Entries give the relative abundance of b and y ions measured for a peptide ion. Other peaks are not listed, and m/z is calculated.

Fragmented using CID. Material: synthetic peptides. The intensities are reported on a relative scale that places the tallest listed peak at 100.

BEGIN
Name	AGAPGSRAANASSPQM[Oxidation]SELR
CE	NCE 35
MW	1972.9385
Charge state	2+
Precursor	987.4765
M/Z	rel. int. (%)	annotation
288.203	45	y2
417.246	10	y3
504.278	20	y4
597.310	45	b7
598.294	10	b14++
651.313	25	y5
668.347	20	b8
735.841	15	b16++
739.385	30	b9
767.376	5	y14++
779.357	20	b17++
839.402	30	y16++
843.879	10	b18++
853.427	45	b10
876.424	65	y7
900.421	20	b19++
923.447	80	y18++
924.465	70	b11
951.958	15	y19++
963.456	80	y8
1011.497	40	b12
1050.488	30	y9
1098.529	100	b13
1121.526	40	y10
1235.568	30	y11
1306.606	20	y12
1323.640	35	b15
1377.643	45	y13
1470.675	15	b16
1557.707	10	b17
1686.750	85	b18
1799.834	60	b19
END

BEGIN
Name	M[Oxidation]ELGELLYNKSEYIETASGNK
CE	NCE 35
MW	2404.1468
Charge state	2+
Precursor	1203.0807
M/Z	rel. int. (%)	annotation
405.209	22	y4
476.246	22	y5
576.233	11	b5
577.294	56	y6
689.317	22	b6
706.337	56	y7
802.401	33	b7
819.421	44	y8
858.926	11	y15++
915.468	22	y16++
965.465	22	b8
982.484	56	y9
1008.500	33	y18++
1065.042	100	y19++
1111.527	33	y10
1130.028	11	b20++
1326.654	44	y12
1423.677	33	b12
1440.697	78	y13
1586.741	33	b13
1603.760	100	y14
1699.825	22	b14
1716.844	56	y15
1828.867	22	b15
1829.928	33	y16
END

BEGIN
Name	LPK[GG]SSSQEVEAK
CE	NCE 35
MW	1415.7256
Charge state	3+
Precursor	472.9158
M/Z	rel. int. (%)	annotation
147.113	2	y1
211.144	1	b2
218.150	13	y2
314.177	2	b5++
347.193	4	y3
352.185	4	y6++
357.693	7	b6++
395.701	10	y7++
421.722	13	b7++
439.217	2	y8++
446.261	17	y4
453.282	7	b3
486.243	5	b8++
535.777	7	b9++
540.314	3	b4
575.304	27	y5
600.299	100	b10++
603.802	8	y10++
627.346	7	b5
635.817	7	b11++
652.328	23	y11++
703.362	7	y6
714.378	5	b6
842.437	1	b7
END

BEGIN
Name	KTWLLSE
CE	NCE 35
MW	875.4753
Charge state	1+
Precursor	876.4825
M/Z	rel. int. (%)	annotation
348.177	4	y3
416.229	3	b3
461.261	2	y4
529.313	23	b4
642.397	100	b5
647.340	13	y5
729.429	78	b6
748.388	7	y6
END

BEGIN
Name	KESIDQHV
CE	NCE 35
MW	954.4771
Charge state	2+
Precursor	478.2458
M/Z	rel. int. (%)	annotation
255.145	13	y2
258.145	7	b2
345.177	1	b3
383.204	41	y3
414.198	1	y7++
419.706	100	b7++
458.261	4	b4
498.231	11	y4
573.288	88	b5
611.315	5	y5
698.347	44	y6
701.346	16	b6
827.389	52	y7
838.405	8	b7
END

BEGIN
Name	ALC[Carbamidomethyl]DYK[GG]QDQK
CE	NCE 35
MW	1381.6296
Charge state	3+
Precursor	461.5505
M/Z	rel. int. (%)	annotation
185.128	11	b2
259.632	2	y4++
275.171	8	y2
345.159	3	b3
380.701	4	y5++
390.198	4	y3
433.197	5	b6++
497.227	1	b7++
518.257	9	y4
519.746	11	y7++
554.740	12	b8++
599.761	100	y8++
618.769	3	b9++
623.249	2	b5
656.304	7	y9++
760.395	1	y5
END

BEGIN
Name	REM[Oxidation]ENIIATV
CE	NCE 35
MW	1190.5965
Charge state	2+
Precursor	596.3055
M/Z	rel. int. (%)	annotation
219.134	10	y2
286.151	1	b2
290.171	5	y3
403.255	3	y4
451.724	7	b7++
487.242	16	b8++
537.766	100	b9++
789.356	12	b6
902.440	20	b7
973.477	23	b8
END

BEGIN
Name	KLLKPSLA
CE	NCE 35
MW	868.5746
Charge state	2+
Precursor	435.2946
M/Z	rel. int. (%)	annotation
203.139	5	y2
242.186	12	b2
355.270	29	b3
387.224	39	y4
390.771	27	b7++
483.365	15	b4
515.319	20	y5
628.403	85	y6
667.450	5	b6
741.487	100	y7
780.534	5	b7
END

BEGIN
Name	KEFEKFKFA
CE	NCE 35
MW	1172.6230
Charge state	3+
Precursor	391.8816
M/Z	rel. int. (%)	annotation
256.647	50	y4++
320.694	25	y5++
458.750	50	y7++
512.287	50	y4
523.271	100	y8++
534.256	50	b4
542.795	50	b8++
END

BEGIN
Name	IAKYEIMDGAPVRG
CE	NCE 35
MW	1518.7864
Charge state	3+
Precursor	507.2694
M/Z	rel. int. (%)	annotation
185.128	3	b2
214.634	21	y4++
232.140	1	y2
238.647	1	b4++
250.153	1	y5++
278.664	2	y6++
313.223	3	b3
331.209	4	y3
336.177	3	y7++
359.710	2	b6++
401.697	10	y8++
425.231	20	b7++
428.262	100	y4
458.239	4	y9++
476.287	6	b4
482.744	39	b8++
499.299	7	y5
546.773	25	b10++
556.320	24	y6
605.329	5	b5
644.834	4	b12++
668.340	18	y12++
671.347	26	y7
703.858	6	y13++
718.413	15	b6
722.884	2	b13++
802.388	3	y8
849.454	9	b7
915.472	1	y9
964.481	6	b8
1092.539	4	b10
END

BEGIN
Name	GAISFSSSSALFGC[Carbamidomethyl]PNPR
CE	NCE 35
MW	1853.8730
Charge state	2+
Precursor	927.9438
M/Z	rel. int. (%)	annotation
272.172	5	y2
386.215	2	y3
476.250	2	b5
483.267	61	y4
563.282	2	b6
643.298	51	y5
650.314	3	b7
690.322	2	y13++
700.320	100	y6
737.346	4	b8
763.856	7	y14++
807.372	11	y15++
824.378	5	b9
847.388	72	y7
863.914	7	y16++
895.416	32	b10
899.433	7	y17++
960.472	38	y8
1008.500	22	b11
1031.509	22	y9
1118.541	22	y10
1155.568	32	b12
1205.573	17	y11
1212.589	23	b13
1292.605	14	y12
1372.620	42	b14
1379.637	15	y13
1469.673	1	b15
1526.706	4	y14
1583.716	17	b16
1613.738	1	y15
1680.769	2	b17
END